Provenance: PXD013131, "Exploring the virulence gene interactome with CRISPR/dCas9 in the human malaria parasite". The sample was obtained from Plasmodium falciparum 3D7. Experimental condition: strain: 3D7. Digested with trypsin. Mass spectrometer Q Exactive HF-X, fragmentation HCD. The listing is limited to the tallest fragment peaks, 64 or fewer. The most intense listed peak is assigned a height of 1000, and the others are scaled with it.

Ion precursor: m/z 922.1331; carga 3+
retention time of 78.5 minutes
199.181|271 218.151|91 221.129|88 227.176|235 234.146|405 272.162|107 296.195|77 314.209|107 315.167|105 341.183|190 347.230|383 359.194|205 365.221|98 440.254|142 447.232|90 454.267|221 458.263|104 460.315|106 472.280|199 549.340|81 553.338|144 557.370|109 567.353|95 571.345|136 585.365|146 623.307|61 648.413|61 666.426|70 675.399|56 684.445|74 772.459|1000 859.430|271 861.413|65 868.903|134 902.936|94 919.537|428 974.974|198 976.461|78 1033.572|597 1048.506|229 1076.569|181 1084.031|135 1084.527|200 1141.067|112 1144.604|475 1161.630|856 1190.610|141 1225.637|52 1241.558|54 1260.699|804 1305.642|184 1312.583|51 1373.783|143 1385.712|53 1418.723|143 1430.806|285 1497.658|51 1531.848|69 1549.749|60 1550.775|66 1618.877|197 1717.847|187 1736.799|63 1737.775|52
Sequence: VANSLLAFGSSPAMIDNPKEVEEFAK
ID confidence: 99%
Molecular formula: C123H194N30O40S
Calculated mass: 2763.3789 Da
Precursor mass error: -0.5 ppm
Cleavages seen: 14 of 25
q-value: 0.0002
Source protein: hydroxyethylthiazole kinase (PF3D7_1239600, Q8I527)
Protein's organism: Plasmodium falciparum
Ions assigned:
218.151 y2
315.167 int. NSL
365.221 y3
454.267 int. PKEV
623.307 y5
859.430 y15(2+)
902.936 y16(2+)
974.974 y18(2+)
1048.506 y19(2+)
1076.569 y9
1084.031 y20(2+)
1084.527 y20(2+)+i
1144.604 b12
1190.610 y10
1305.642 y11
1418.723 y12
1549.749 y13
1717.847 y15
Probable co-eluting peptide: LLSTGLVQNFPNTIISK (2+, m/z 923.03): b2 227.176, y2 234.146, b3 314.209, y3 347.230, y4 460.315, b5 472.280, b6 585.365, y7 772.459, y9 1033.572, y10 1161.630, y11 1260.699, y12 1373.783, y13 1430.806, y14 1531.848, y15 1618.877